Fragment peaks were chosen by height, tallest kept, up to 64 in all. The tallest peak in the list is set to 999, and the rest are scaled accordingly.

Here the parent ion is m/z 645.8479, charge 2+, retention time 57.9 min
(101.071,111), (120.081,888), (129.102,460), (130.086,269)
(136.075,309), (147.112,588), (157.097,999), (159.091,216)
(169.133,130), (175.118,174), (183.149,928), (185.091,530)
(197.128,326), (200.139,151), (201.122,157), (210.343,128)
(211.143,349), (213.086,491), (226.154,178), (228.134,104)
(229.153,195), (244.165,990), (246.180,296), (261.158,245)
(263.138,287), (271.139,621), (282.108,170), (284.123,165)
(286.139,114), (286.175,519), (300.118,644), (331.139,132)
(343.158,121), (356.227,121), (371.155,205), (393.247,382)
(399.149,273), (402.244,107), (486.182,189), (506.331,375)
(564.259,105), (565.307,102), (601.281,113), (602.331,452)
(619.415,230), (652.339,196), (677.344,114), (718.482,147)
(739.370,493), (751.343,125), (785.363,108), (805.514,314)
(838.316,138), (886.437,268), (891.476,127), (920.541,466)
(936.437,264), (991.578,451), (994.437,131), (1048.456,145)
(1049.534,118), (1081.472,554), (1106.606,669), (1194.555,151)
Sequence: SPDADSVILFVK, secure
PTMs: none
Molecular formula: C59H95N13O19
Source protein: Translocon-associated protein subunit alpha (LOC116305411, A0A6P8IVP0)
Cleavage: one end was not made by the enzyme
Assigned peaks: 157.097 a2, 120.081 immonium F, 1106.606 y10, 300.118 b3, 147.112 y1, 185.091 b2, 213.086 internal-PD, 920.541 y8, 129.102 y1-H2O, 602.331 y11(2+), 991.578 y9, 393.247 y3, 506.331 y4, 805.514 y7, 246.180 y2, 399.149 internal-PDAD, 130.086 y1-NH3, 261.158 internal-LF, 619.415 y5, 371.155 b4, 229.153 y2-NH3, 486.182 b5, 282.108 b3-H2O, 284.123 internal-PDA, 718.482 y6, 343.158 a4, 785.363 b8

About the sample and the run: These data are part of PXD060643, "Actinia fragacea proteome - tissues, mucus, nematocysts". The sample was prepared from Actinia fragacea. Peptides were produced with trypsin as the protease. Instrument: Q Exactive HF; fragmentation: HCD.